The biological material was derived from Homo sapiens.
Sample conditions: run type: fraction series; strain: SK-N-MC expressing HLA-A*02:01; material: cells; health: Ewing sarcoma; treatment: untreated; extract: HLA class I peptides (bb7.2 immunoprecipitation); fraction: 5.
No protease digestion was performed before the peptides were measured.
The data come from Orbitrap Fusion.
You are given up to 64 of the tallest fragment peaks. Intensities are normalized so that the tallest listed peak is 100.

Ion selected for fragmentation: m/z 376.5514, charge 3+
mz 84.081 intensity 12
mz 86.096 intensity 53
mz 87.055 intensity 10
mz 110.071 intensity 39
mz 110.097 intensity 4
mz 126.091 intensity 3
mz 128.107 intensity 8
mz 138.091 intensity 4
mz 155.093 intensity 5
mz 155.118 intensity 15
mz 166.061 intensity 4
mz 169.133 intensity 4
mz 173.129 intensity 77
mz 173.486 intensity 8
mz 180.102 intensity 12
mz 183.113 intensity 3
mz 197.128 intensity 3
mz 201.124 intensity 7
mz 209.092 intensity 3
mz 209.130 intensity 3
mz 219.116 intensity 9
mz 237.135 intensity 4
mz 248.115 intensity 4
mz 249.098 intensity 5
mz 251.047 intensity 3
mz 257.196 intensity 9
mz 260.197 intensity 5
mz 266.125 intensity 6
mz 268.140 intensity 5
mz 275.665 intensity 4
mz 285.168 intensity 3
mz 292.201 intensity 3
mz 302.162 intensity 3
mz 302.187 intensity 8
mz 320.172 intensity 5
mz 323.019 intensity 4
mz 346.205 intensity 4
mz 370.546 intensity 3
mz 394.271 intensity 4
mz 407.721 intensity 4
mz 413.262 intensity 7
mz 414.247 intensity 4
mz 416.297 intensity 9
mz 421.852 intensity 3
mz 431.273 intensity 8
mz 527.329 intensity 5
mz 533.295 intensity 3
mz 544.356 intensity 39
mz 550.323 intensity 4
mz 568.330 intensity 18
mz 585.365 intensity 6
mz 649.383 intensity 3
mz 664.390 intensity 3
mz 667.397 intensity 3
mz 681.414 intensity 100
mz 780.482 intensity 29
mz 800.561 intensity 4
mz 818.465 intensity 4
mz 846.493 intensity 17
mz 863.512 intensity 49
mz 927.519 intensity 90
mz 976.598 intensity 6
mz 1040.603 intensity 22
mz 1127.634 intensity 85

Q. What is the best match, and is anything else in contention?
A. SLM[+15.9949]VHQRKL
Estimated confidence: confident

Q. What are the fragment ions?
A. [(260.20, "y2"), (416.30, "y3"), (544.36, "y4"), (681.41, "y5"), (780.48, "y6"), (927.52, "y7"), (1040.60, "y8"), (201.12, "b2"), (527.33, "y4-17"), (664.39, "y5-17"), (976.60, "y8-64"), (183.11, "b2-18"), (173.13, "a2"), (370.55, "parent-18^3"), (1127.63, "parent"), (237.14, "internal VH"), (266.13, "internal HQ"), (285.17, "internal QR"), (413.26, "internal QRK"), (550.32, "internal HQRK"), (84.08, "immonium K-17"), (86.10, "immonium L/I"), (110.07, "immonium H")]

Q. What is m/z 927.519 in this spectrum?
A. The peak at m/z 927.519 is assigned to y7, which represents the last 7 residues (MVHQRKL), charge 1+.